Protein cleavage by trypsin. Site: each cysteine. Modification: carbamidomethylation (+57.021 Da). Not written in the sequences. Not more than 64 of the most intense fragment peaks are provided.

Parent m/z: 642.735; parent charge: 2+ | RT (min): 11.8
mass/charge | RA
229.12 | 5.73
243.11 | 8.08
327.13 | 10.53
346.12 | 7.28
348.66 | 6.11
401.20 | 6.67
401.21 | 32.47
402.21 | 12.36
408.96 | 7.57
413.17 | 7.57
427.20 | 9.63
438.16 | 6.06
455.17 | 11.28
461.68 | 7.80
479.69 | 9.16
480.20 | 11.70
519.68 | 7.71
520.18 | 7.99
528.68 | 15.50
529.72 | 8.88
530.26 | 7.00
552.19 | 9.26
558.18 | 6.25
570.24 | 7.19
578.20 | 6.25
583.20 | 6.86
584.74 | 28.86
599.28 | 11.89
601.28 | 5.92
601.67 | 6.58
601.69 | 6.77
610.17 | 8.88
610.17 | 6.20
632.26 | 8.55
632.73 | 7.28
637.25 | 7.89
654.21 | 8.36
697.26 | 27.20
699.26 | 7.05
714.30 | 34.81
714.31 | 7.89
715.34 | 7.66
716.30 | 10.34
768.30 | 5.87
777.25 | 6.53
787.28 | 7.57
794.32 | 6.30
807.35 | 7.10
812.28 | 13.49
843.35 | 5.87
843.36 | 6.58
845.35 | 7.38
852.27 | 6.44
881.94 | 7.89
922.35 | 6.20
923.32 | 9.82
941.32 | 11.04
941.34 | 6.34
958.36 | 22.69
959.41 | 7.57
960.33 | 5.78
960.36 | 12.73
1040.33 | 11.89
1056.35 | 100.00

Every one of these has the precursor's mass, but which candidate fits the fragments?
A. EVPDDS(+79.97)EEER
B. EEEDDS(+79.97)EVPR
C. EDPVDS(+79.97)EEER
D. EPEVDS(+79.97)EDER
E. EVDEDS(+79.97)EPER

Chosen: E (EVDEDS(+79.97)EPER). Per candidate, the matched b and y ions number 4 for A, 0 for B, 1 for C, 1 for D and 8 for E.

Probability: 99%
Annotated peaks:
y3 401.21
y4 530.26
y5 697.26
y6 812.28
y7 941.32
y8 1056.35
y8²⁺ 528.68
b2 229.12
y5-H3PO4 599.28
y6-H3PO4 714.30
y7-H3PO4 843.35
y7-H2O 923.32
y8-H3PO4 958.36
y8-H3PO4²⁺ 479.69
y8-H2O²⁺ 519.68
b4-H2O 455.17
y8-H2O²⁺ 13C 520.18